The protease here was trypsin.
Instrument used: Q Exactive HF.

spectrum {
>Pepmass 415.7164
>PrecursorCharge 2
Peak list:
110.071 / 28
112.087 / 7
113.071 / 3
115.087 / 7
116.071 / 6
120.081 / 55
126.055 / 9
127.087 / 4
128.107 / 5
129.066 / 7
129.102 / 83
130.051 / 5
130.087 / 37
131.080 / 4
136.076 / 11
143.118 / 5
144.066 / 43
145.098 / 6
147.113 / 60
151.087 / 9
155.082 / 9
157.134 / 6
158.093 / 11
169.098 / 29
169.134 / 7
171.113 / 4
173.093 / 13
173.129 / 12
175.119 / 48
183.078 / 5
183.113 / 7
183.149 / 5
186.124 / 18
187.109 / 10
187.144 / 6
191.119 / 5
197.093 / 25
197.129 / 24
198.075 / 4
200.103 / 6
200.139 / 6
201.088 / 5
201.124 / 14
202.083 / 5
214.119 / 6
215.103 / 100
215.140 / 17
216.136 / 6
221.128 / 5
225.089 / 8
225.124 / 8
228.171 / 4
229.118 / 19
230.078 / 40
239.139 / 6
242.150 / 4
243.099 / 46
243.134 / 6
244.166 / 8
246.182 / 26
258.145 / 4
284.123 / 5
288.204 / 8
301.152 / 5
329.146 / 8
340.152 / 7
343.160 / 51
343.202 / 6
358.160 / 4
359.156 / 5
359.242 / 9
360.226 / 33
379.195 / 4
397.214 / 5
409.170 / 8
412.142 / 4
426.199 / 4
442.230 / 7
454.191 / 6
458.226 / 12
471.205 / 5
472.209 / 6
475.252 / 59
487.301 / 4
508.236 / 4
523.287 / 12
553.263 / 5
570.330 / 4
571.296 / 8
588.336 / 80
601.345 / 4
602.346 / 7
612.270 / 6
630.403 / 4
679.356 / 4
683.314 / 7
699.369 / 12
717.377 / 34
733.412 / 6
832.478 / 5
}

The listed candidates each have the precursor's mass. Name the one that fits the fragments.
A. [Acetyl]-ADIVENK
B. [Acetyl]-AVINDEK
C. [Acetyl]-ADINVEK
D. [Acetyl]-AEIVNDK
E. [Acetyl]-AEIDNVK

Result: E, [Acetyl]-AEIDNVK. Matched b and y ions: 3 for A, 2 for B, 3 for C, 5 for D and 8 for E.

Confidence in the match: 85%
Interpreted peaks: y1 = 147.11, y2 = 246.18, y3 = 360.23, y4 = 475.25, y5 = 588.34, y6 = 717.38, b2 = 243.10, b4 = 471.21, y1-H2O = 129.10, y1-NH3 = 130.09, y2-H2O = 228.17, y3-NH3 = 343.20, y4-NH3 = 458.23, y5-H2O = 570.33, y6-H2O = 699.37, b2-H2O = 225.09, a2 = 215.10, int(DNV) = 329.15, int(EID-H2O) = 340.15, int(IDN) = 343.16, int(EID) = 358.16, int(IDNV) = 442.23